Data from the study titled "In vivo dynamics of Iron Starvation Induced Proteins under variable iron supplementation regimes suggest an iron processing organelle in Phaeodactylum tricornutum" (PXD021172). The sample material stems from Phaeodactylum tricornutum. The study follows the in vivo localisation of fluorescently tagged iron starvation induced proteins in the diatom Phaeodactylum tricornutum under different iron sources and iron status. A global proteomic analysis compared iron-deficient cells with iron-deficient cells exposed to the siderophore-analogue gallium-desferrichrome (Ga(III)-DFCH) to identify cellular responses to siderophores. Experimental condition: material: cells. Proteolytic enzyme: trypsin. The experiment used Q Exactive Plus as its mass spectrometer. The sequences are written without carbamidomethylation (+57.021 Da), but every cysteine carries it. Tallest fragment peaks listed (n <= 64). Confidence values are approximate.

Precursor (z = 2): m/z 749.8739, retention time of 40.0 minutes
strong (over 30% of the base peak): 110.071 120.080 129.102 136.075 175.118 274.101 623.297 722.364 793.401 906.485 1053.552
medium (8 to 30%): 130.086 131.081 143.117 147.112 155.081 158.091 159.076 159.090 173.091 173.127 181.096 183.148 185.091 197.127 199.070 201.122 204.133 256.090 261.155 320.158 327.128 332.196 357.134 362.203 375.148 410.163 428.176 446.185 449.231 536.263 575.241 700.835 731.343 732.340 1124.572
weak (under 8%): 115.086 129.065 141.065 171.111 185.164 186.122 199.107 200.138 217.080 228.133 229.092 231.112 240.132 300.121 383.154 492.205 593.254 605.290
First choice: TGDTAFLAVSSSTGGK - very strong, 99%
Molecular formula: C63H103N17O25 | Theoretical neutral mass: 1497.7311 Da | Precursor mass error: +1.4 ppm | From protein: Uncharacterized protein (PTTT1_LOCUS18543, A0A8J9T1M9) | Protein's organism: Phaeodactylum tricornutum | Precursor neutral mass: 1497.733 Da
Annotation: 120.080 imm F; 129.102 y1-H2O; 130.086 y1-NH3; 131.081 a2; 141.065 b2-H2O; 143.117 internal AV-CO; 147.112 y1; 155.081 internal TA-H2O; 159.076 b2; 171.111 internal AV; 173.091 internal TA; 186.122 y2-H2O; 199.070 internal DT-H2O; 204.133 y2; 217.080 internal DT; 256.090 b3-H2O; 261.155 y3; 274.101 b3; 320.158 internal TAF; 332.196 internal AFL; 357.134 b4-H2O; 362.203 y4; 375.148 b4; 428.176 b5-H2O; 446.185 b5; 449.231 y5; 536.263 y6; 575.241 b6-H2O; 593.254 b6; 605.290 y7-H2O; 623.297 y7; 722.364 y8; 793.401 y9; 906.485 y10; 1053.552 y11